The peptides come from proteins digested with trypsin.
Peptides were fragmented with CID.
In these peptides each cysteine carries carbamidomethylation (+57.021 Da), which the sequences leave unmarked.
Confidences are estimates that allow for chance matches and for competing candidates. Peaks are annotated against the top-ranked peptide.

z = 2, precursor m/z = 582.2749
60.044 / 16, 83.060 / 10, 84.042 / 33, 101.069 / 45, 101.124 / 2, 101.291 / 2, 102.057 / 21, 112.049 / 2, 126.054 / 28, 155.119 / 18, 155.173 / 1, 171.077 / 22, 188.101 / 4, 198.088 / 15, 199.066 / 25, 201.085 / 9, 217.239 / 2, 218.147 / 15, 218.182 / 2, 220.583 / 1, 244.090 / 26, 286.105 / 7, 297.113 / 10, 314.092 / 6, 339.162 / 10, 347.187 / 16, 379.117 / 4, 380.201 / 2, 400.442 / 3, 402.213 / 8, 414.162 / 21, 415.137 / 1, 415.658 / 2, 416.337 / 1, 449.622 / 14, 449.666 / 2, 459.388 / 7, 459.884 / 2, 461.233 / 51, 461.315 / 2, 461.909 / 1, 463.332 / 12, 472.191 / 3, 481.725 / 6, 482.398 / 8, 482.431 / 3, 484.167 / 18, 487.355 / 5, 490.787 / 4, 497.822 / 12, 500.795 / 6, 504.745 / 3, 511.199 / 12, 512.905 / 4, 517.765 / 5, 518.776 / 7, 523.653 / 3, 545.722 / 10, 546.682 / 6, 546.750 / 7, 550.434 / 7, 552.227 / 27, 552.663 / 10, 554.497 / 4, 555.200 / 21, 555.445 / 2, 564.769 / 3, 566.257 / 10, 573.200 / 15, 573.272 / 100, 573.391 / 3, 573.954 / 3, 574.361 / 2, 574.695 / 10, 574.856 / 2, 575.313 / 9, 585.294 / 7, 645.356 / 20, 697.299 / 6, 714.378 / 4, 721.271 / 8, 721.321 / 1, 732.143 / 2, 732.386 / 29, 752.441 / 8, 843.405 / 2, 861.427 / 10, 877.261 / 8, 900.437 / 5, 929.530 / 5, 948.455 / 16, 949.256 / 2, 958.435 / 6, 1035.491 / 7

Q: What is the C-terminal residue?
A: The residue is lysine (K).

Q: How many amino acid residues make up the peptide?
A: The peptide has 11 residues.

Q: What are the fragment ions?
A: 218.15 = y2+ +AK; 347.19 = y3+ +E; 461.23 = y4+ +N; 645.36 = y6+ +AL; 732.39 = y7+ +S; 861.43 = y8+ +E; 948.46 = y9+ +S; 1035.49 = y10+ +S; 714.38 = y7-H2O+; 843.41 = y8-H2O+; 198.09 = b2-H2O+; 286.11 = b3-NH3+; 414.16 = b4-H2O+; 101.07 = a1+; 188.10 = a2+; 573.27 = parent-H2O++; 60.04 = immonium S

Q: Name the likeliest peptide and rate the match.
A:
1) QSSESALNEAK [high, 90%]

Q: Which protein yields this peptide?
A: Prefoldin subunit beta (pfdB, I3R287), residues 31 to 41.

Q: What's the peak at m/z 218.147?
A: The peak at m/z 218.147 is assigned to y2+, which represents the last 2 residues (AK), charge 1+.

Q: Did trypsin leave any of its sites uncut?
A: No missed sites.

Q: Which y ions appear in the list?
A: y2, y3, y4, y6, y7, y8, y9 and y10.